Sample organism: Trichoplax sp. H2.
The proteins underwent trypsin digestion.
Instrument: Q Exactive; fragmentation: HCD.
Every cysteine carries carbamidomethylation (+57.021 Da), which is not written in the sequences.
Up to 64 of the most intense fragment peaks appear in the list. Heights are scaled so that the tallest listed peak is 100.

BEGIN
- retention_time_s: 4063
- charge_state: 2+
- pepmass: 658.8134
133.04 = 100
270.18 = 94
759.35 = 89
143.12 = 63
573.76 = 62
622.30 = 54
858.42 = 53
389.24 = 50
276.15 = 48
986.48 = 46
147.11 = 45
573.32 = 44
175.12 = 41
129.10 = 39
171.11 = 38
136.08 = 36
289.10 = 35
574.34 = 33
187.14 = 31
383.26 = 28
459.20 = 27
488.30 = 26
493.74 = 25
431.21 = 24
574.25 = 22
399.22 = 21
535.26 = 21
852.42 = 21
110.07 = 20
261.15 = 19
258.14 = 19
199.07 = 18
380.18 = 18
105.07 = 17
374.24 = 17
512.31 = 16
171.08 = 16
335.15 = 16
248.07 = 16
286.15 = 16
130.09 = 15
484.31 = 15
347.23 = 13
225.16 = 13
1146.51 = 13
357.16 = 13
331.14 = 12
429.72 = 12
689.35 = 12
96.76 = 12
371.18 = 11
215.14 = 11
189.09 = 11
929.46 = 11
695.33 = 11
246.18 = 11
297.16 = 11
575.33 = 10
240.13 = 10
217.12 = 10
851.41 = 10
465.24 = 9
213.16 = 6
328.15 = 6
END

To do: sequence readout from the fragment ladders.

At charge 2+, a precursor m/z of 658.8134 gives a neutral mass of 1315.612 Da.

We read the y series from the C-terminus, starting from water plus a proton (19.018):
y1 175.12: +156.10 = R
y2 335.15: +160.03 = C(+57.02)
y4 535.26: +200.11 = maybe L/I + S, or T + V; order not shown
y5 622.30: +87.04 = S
y6 759.35: +137.05 = H
y7 858.42: +99.07 = V
y8 929.46: +71.04 = A
y9 986.48: +57.02 = G
y10 1146.51: +160.03 = C(+57.02)
Difference between MH+ and the last y ion: 170.11 = maybe A + V, or G + L/I; order not shown

Take a proton (1.007) as the start and read the b series from the N-terminus:
b2 171.11: +170.10 = maybe A + V, or G + L/I; order not shown
b3 331.14: +160.03 = C(+57.02)
b? 459.20: +128.06 = maybe Q, or A + G; order not shown
b? 695.33: +236.13 = maybe H + V; order not shown

Reading, N- to C-terminus: [170.10 Da]CGAVHS[200.11 Da]CR (unresolved stretches are given as masses).

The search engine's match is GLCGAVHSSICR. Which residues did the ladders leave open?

GL accounts for the 170.10 gap (calc. 170.106).
SI accounts for the 200.11 gap (calc. 200.116).
Calculated mass 1315.613 Da; observed 1315.612 Da.

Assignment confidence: secure
Peak assignments:
immonium H	110.07
immonium C(cam)	133.04
a2	143.12
b2	171.11
y1	175.12
CGA internal	289.10
b3	331.14
y2	335.15
y6-H2O^2+	371.18
y6^2+	380.18
y7^2+	429.72
y3-NH3	431.21
b5	459.20
y8^2+	465.24
y9^2+	493.74
y4	535.26
y10^2+	573.76
y5	622.30
b7	695.33
y6	759.35
y7	858.42
y8	929.46
y9	986.48
y10	1146.51